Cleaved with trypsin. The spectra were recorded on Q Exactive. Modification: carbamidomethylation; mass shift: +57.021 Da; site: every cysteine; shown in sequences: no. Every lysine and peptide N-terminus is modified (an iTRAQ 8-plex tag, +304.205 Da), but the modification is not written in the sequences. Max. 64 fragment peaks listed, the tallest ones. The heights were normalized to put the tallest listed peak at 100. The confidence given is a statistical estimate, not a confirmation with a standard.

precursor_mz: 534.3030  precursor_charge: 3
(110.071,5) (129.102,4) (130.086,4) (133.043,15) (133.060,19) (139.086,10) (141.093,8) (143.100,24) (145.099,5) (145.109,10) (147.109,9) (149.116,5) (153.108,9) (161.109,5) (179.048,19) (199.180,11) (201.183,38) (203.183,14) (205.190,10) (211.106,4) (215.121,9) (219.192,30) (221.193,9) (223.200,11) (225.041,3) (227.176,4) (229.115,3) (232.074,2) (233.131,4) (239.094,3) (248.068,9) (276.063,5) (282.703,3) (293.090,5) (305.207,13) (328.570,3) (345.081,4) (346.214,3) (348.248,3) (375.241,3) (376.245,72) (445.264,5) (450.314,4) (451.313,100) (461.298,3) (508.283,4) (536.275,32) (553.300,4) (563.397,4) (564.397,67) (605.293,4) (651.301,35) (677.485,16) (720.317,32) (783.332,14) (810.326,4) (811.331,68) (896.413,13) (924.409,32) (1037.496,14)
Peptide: ACN[Deamidated]CLLLK
Match confidence: 99%
Alternatives: n/a
Mods: deamidation on N3; Formula: C55[13C]14H121N17[15N]2O19S2; Theoretical neutral mass: 1599.8938 Da; Explained intensity: 59%; Bond coverage: 7 of 7; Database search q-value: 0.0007; Order not shown by the fragments: none
Fragment assignments:
(110.071,5) [unassigned] (129.102,4) [unassigned] (130.086,4) [unassigned] (133.043,15) [imm(C(cam))] (133.060,19) [unassigned] (139.086,10) [unassigned] (141.093,8) [unassigned] (143.100,24) [unassigned] (145.099,5) [unassigned] (145.109,10) [unassigned] (147.109,9) [unassigned] (149.116,5) [unassigned] (153.108,9) [unassigned] (161.109,5) [unassigned] (179.048,19) [unassigned] (199.180,11) [unassigned] (201.183,38) [unassigned] (203.183,14) [unassigned] (205.190,10) [unassigned] (211.106,4) [unassigned] (215.121,9) [unassigned] (219.192,30) [unassigned] (221.193,9) [unassigned] (223.200,11) [unassigned] (225.041,3) [unassigned] (227.176,4) [unassigned] (229.115,3) [unassigned] (232.074,2) [unassigned] (233.131,4) [unassigned] (239.094,3) [unassigned] (248.068,9) [int CN[Deamidated]-CO] (276.063,5) [int CN[Deamidated]] (282.703,3) [y2²⁺] (293.090,5) [unassigned] (305.207,13) [cleaved tag] (328.570,3) [unassigned] (345.081,4) [unassigned] (346.214,3) [unassigned] (348.248,3) [a1] (375.241,3) [unassigned] (376.245,72) [b1] (445.264,5) [unassigned] (450.314,4) [unassigned] (451.313,100) [y1] (461.298,3) [unassigned] (508.283,4) [a2] (536.275,32) [b2] (553.300,4) [unassigned] (563.397,4) [unassigned] (564.397,67) [y2] (605.293,4) [unassigned] (651.301,35) [b3] (677.485,16) [y3] (720.317,32) [unassigned] (783.332,14) [a4] (810.326,4) [unassigned] (811.331,68) [b4] (896.413,13) [a5] (924.409,32) [b5] (1037.496,14) [b6]